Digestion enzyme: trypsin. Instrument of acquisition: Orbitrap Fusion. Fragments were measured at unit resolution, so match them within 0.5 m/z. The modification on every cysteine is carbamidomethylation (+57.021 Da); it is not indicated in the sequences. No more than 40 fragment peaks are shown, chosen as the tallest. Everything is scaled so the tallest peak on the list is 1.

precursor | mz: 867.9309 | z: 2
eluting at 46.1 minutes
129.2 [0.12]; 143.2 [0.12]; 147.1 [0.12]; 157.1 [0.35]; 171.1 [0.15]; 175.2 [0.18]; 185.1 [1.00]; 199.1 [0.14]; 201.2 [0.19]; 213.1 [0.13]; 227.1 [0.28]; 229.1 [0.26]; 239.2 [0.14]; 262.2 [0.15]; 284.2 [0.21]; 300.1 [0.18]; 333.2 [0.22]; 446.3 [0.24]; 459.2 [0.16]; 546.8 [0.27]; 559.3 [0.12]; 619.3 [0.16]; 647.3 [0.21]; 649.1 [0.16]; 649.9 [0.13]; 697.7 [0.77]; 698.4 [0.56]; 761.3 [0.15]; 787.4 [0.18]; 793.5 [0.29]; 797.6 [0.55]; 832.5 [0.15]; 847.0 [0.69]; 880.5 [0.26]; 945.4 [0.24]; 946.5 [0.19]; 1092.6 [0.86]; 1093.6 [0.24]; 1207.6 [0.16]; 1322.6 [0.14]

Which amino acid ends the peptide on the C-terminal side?
Lysine, written K.

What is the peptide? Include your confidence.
{"IAVEDDPDSPHLLADK": 0.99}

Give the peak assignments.
147.1: y1, 262.2: y2, 333.2: y3, 446.3: y4, 559.3: y5, 793.5: y7, 880.5: y8, 1092.6: y10, 546.8: y10^2, 1207.6: y11, 1322.6: y12, 185.1: b2, 284.2: b3, 129.2: y1-H2O, 157.1: a2, 1093.6: y10 isotope